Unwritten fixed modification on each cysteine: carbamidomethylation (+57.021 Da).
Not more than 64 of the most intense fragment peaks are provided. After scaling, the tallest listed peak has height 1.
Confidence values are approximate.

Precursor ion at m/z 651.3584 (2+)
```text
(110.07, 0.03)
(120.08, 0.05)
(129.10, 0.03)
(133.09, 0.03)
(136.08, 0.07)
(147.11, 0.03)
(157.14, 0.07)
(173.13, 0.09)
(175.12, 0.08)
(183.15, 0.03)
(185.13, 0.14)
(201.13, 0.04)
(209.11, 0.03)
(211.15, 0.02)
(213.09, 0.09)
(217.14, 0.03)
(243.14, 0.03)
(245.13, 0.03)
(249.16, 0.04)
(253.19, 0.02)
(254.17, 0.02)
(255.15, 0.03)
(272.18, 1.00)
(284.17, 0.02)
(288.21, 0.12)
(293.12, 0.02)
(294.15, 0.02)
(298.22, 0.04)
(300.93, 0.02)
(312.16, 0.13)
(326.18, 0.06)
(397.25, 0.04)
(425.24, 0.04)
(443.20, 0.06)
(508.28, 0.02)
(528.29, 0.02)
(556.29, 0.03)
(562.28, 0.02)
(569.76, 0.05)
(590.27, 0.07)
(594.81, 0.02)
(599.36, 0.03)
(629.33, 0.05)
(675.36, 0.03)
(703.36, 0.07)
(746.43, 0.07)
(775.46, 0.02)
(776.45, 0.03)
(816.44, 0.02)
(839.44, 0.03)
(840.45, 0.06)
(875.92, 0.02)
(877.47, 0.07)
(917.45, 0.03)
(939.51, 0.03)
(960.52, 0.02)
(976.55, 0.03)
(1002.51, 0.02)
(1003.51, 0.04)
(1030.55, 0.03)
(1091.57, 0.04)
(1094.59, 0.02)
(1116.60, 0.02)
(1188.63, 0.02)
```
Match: IPDVMFIVDPR
Confidence: 0.99
Mods: none; Formula: C60H96N14O16S; Calculated mass: 1300.6849 Da; Precursor error: +13.3 ppm; Intensity explained: 61%; Backbone bonds with an ion: 9 of 10; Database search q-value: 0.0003; Measured neutral mass: 1300.702 Da
Fragment assignments:
imm. F	120.08
y1	175.12
a2	183.15
b2	211.15
int. PD	213.09
y2-H2O	254.17
y2-NH3	255.15
y2	272.18
int. PDV	312.16
b3	326.18
a4	397.25
b4	425.24
int. PDVM	443.20
a5	528.29
b5	556.29
int. PDVMF	590.27
y10²⁺	594.81
y5	599.36
a6	675.36
b6	703.36
y6	746.43
b7	816.44
y7	877.47
y8	976.55
b9	1030.55
y9	1091.57
y10	1188.63

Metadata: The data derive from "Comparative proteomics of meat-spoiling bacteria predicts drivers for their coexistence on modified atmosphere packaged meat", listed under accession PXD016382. Sample details: material: bacterial cells; medium: meat simulation medium; time: exponential growth phase. The digest was prepared with trypsin. Acquisition: HCD on Q Exactive HF-X.